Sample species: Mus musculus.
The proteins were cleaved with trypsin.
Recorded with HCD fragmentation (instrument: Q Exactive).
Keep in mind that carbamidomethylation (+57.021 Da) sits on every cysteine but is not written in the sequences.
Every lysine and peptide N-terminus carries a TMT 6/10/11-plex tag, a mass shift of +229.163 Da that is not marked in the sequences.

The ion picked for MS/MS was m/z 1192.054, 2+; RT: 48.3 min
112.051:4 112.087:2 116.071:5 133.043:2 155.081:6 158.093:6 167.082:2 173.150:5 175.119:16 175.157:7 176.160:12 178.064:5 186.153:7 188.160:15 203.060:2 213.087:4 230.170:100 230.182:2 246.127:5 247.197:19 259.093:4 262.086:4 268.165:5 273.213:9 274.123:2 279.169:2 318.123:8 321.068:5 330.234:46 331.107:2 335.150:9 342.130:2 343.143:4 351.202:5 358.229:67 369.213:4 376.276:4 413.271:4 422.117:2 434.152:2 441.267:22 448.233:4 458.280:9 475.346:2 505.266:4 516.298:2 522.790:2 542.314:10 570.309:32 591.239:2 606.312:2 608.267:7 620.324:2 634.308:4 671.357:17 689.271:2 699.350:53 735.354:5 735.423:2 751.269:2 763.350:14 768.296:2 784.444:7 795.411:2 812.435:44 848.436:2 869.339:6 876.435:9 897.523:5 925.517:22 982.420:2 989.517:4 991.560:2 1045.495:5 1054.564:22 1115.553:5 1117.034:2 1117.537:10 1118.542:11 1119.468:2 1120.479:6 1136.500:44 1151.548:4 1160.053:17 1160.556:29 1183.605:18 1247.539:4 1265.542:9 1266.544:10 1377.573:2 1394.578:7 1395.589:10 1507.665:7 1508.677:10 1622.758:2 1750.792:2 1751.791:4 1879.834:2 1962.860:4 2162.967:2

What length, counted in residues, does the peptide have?
The peptide has 17 residues.

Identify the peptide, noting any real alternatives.
QM(+15.99)EELIEEPGLTCCICR - 99%

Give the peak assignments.
112.087 immonium R-NH3, 133.043 immonium C(cam), 158.093 y1-NH3, 175.119 y1, 230.170 cleaved tag, 268.165 PGL internal, 318.123 y2-NH3, 330.234 a1, 335.150 y2, 358.229 b1, 369.213 PGLT internal, 422.117 TCC internal, 434.152 CCI internal, 441.267 b2-CH4SO, 448.233 y3, 505.266 b2, 570.309 b3-CH4SO, 591.239 y4-NH3, 606.312 a3, 608.267 y4, 634.308 b3, 689.271 PGLTCC internal, 699.350 b4-CH4SO, 735.354 a4, 751.269 y5-NH3, 763.350 b4, 768.296 y5, 812.435 b5-CH4SO, 848.436 a5, 869.339 y6, 876.435 b5, 925.517 b6-CH4SO, 982.420 y7, 989.517 b6, 1054.564 b7-CH4SO, 1119.468 y9-NH3, 1136.500 y9, 1160.053 parent-CH4SO^2+, 1160.556 parent-CH4SO^2+ iso1, 1183.605 b8-CH4SO, 1247.539 y10-H2O, 1265.542 y10, 1266.544 y10 iso1, 1377.573 y11-NH3, 1394.578 y11, 1395.589 y11 iso1, 1507.665 y12, 1508.677 y12 iso1